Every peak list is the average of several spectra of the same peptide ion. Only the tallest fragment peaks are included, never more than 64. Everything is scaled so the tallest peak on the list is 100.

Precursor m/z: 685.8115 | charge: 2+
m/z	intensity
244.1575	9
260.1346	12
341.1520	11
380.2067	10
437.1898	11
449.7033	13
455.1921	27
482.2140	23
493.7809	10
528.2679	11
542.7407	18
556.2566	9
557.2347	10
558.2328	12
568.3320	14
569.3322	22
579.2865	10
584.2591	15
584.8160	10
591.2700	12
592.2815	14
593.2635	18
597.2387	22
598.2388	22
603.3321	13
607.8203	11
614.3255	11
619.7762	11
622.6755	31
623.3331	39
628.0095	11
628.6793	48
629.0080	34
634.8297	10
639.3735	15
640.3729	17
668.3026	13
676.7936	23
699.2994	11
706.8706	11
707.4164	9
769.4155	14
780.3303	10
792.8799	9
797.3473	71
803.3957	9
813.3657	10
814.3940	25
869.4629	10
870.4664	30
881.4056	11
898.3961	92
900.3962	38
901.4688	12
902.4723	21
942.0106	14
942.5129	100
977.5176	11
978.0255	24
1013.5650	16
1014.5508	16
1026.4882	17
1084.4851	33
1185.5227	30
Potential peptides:
1) NATWTLSN(+0.98)FC(+57.02)R	99%
Modified residues: deamidation on N8 and carbamidomethylation on C10; Formula: C59H87N17O19S; Theoretical neutral mass: 1369.6085 Da; Explained intensity: 32%; Residues the ladder does not order: N1-A2, L6-S7, F9-R11
Peak assignments: 449.7033 y7^2 | 455.1921 b4-H2O | 482.2140 y3 | 542.7407 y8^2 | 557.2347 b5-NH3 | 584.2591 y9-H2O^2 | 593.2635 y9^2 | 597.2387 y4 | 619.7762 y10-H2O^2 | 676.7936 p-H2O^2 | 780.3303 y6-NH3 | 797.3473 y6 | 898.3961 y7 | 1084.4851 y8 | 1185.5227 y9

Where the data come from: This sample is of Zea mays origin. Spectra were acquired by CID fragmentation.